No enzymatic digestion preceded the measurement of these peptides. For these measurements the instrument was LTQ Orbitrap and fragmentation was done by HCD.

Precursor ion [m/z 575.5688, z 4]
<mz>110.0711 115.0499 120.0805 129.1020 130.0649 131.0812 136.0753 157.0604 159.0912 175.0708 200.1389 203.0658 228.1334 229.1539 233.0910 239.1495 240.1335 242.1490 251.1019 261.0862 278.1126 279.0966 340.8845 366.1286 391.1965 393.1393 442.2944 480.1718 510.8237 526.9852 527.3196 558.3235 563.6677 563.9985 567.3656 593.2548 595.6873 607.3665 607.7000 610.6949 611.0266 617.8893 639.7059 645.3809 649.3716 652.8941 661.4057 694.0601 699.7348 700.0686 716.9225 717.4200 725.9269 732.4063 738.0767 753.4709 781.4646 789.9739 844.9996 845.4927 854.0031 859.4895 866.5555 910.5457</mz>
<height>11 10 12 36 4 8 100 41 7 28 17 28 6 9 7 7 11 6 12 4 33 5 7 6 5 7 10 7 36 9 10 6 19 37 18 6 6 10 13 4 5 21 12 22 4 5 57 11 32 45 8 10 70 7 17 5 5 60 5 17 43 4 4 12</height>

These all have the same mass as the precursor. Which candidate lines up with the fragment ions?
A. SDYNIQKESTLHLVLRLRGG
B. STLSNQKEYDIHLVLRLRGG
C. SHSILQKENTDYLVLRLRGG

SDYNIQKESTLHLVLRLRGG, candidate A.

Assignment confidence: 99%
Matched peaks: 442.2944 (y_8^2+) | 510.8237 (y_9^2+) | 340.8845 (y_9^3+) | 567.3656 (y_10^2+) | 617.8893 (y_11^2+) | 661.4057 (y_12^2+) | 725.9269 (y_13^2+) | 789.9739 (y_14^2+) | 526.9852 (y_14^3+) | 854.0031 (y_15^2+) | 910.5457 (y_16^2+) | 607.3665 (y_16^3+) | 645.3809 (y_17^3+) | 699.7348 (y_18^3+) | 738.0767 (y_19^3+) | 203.0658 (b_2) | 366.1286 (b_3) | 480.1718 (b_4) | 593.2548 (b_5) | 115.0499 (y_2-H2O) | 753.4709 (y_7-NH3) | 866.5555 (y_8-NH3) | 652.8941 (y_12-NH3^2+) | 716.9225 (y_13-H2O^2+) | 717.4200 (y_13-NH3^2+) | 781.4646 (y_14-NH3^2+) | 844.9996 (y_15-H2O^2+) | 845.4927 (y_15-NH3^2+) | 175.0708 (a_2) | 200.1389 (NI-CO internal) | 228.1334 (NI internal) | 242.1490 (IQ internal) | 251.1019 (DY-CO internal) | 278.1126 (YN internal) | 279.0966 (DY internal) | 391.1965 (YNI internal) | 393.1393 (DYN internal) | 110.0711 (imm(H)) | 136.0753 (imm(Y)) | 527.3196 (y_14^3+ 13C) | 607.7000 (y_16^3+ 13C) | 700.0686 (y_18^3+ 13C)